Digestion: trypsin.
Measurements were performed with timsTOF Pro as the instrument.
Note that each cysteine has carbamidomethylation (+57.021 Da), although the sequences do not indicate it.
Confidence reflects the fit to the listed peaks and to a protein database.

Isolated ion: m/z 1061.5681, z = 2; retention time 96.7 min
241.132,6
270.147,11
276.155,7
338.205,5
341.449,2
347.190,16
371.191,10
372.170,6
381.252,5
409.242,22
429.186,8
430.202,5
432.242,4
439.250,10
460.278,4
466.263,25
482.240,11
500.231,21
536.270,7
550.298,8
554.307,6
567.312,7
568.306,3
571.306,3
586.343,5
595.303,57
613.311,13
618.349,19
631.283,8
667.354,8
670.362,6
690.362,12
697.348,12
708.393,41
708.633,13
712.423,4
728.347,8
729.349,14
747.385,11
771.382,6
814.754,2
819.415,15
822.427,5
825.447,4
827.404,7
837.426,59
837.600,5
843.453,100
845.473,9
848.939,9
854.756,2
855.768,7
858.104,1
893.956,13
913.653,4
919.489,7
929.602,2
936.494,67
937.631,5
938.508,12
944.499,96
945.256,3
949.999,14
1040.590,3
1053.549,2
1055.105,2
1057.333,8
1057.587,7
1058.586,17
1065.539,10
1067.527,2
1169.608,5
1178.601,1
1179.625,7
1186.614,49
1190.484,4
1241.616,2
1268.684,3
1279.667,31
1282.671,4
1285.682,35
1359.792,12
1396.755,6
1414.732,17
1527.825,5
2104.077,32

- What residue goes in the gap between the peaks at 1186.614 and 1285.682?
  The distance between the peaks is 99.068, which fits the residue mass of valine (V), 99.068.

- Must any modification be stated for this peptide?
  The answer is yes: cyclisation to pyroglutamate on the N-terminus.

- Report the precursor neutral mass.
  2121.122 Da, calculated as (m/z − 1.00728) × 2.

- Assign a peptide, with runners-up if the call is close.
  (-17.03)-QLLAGELEVELTPQGTLAEK, probability 99%

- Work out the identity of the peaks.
  843.453 = y8 | 944.499 = y9 | 936.494 = b9 | 837.426 = b8 | 595.303 = b6 | 1186.614 = y11 | 708.393 = b7 | 1285.682 = y12 | 1279.667 = b12 | 466.263 = b5 | 409.242 = b4 | 618.349 = y6 | 1414.732 = y13 | 347.190 = y3 | 819.415 = b8-H2O | 1065.539 = b10 | 371.191 = internal LAGE | 848.939 = y16-NH3++ | 276.155 = y2 | 919.489 = b9-NH3 | 567.312 = a6 | 1057.587 = y10 | 1527.825 = y14 | 1169.608 = y11-NH3 | 338.205 = b3 | 460.278 = y4 | 825.447 = y8-H2O | 1268.684 = y12-NH3 | 568.306 = internal PQGTLA | 1178.601 = b11

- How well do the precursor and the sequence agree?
  +0.5 ppm, based on a calculated m/z of 1061.5675.